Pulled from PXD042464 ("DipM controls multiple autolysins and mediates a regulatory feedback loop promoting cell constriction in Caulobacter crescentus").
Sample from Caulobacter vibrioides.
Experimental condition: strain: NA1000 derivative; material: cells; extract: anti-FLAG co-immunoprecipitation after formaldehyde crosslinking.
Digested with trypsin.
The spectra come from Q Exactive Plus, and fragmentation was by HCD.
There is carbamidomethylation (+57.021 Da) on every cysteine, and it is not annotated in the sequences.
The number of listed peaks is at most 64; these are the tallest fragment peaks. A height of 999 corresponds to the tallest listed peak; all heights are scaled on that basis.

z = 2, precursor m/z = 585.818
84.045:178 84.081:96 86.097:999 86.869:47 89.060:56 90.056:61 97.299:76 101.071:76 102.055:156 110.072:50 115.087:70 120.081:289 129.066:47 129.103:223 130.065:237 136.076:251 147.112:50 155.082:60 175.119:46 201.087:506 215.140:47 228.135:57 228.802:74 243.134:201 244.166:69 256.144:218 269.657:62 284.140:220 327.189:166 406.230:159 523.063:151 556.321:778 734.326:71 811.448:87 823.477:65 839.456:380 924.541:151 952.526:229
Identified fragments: 84.05 imm E-18, 86.10 imm L/I, 90.06 y1, 101.07 imm Q, 102.06 imm E, 201.09 y2-18, 215.14 internal-LE-28, 243.13 internal-LE, 256.14 internal-PW-28, 269.66 b5-18^2+, 284.14 internal-PW, 327.19 b6^2+, 556.32 b5, 839.46 b7, 924.54 a8, 952.53 b8
Assignment: RAISQPWLEA, probability 99%
Modifications: none
Matched intensity: 65%
Bond coverage: 5 of 9
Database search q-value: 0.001
Protein: 3-isopropylmalate dehydratase small subunit (leuD, B8GY65)
Protein's organism: Caulobacter vibrioides